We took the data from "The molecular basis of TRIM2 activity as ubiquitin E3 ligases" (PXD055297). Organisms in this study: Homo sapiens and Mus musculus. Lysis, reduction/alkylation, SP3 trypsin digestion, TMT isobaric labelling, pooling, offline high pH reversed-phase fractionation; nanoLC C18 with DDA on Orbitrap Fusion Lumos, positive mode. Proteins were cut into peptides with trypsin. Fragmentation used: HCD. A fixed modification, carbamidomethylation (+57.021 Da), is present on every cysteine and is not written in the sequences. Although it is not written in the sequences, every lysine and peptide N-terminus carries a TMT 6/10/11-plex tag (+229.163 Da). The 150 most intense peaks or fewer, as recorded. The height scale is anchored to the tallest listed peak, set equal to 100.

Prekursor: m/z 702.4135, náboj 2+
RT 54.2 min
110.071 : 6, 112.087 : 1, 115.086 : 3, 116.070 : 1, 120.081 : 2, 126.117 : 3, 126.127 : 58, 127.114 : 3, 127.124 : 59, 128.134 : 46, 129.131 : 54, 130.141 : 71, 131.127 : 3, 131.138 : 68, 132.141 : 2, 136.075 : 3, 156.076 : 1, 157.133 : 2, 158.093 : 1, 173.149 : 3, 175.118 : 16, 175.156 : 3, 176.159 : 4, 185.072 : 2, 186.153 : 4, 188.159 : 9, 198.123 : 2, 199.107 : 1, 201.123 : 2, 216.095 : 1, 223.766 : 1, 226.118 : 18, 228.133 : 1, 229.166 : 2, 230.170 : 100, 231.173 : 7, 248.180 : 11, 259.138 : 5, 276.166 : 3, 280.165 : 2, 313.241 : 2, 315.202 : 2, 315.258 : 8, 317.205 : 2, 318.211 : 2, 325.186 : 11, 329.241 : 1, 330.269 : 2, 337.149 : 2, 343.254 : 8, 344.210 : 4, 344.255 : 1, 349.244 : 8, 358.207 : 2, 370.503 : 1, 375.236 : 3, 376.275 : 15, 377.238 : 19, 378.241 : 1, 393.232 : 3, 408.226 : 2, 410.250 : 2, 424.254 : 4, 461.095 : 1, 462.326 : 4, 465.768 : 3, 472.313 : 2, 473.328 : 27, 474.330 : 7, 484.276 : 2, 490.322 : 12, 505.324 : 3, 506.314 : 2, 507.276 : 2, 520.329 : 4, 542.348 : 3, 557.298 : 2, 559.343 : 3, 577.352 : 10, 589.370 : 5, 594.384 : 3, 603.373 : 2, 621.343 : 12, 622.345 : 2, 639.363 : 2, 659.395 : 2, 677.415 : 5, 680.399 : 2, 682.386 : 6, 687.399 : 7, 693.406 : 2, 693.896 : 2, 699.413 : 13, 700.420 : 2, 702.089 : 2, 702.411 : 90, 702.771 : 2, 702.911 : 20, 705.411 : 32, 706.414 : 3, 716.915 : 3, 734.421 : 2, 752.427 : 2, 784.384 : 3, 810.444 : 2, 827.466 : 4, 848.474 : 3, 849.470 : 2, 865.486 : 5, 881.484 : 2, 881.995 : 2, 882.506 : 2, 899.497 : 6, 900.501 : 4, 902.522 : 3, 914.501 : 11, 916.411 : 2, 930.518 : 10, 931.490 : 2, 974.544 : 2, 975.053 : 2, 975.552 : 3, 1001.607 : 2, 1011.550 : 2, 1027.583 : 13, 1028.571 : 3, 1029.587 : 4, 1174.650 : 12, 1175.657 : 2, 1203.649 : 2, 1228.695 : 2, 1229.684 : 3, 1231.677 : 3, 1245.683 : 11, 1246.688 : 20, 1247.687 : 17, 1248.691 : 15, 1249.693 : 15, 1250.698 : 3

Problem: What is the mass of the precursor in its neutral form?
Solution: 1402.812 Da [(m/z − 1.00728) × 2].

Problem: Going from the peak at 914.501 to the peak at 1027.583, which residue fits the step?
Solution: gap=113.082; residue=leucine or isoleucine (L/I); residue mass=113.084

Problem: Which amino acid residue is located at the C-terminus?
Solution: That is arginine (R).

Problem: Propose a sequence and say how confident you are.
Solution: {"FLSQPQVVTR": "confident, 99%"}

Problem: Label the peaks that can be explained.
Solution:
whole tag	230.170
p++	702.411
tag reporter	130.141
tag reporter	131.138
tag reporter	127.124
tag reporter	126.127
tag reporter	129.131
tag reporter	128.134
b4	705.411
p++ 13C	702.911
b1	377.238
y1	175.118
y6	699.413
y9	1027.583
b2	490.322
y8	914.501
internal PQV	325.186
b3	577.352
b6	930.518
a1	349.244
whole tag 13C	231.173
b4-H2O	687.399
y6-NH3	682.386
y2-NH3	259.138
a4	677.415
internal PQVV	424.254
y7	827.466
b7	1029.587
a2	462.326
y3	375.236
b4 13C	706.414
y2	276.166
b3-H2O	559.343
a6	902.522
tag reporter	126.117
y7-NH3	810.444
Imm-F	120.081
tag reporter 13C	132.141
y6 13C	700.420
p-NH3++	693.896
y3-NH3	358.207
p-H2O++	693.406
b2-H2O	472.313
y1-NH3	158.093
b1 13C	378.241
Imm-R-NH3	112.087
Apparently also in the isolation window: IYDLNKPEAEPK [z=3] - y1 376.275, y2 473.328, b2 506.314, b3 621.343, b4 734.421, b5 848.474, y6 899.497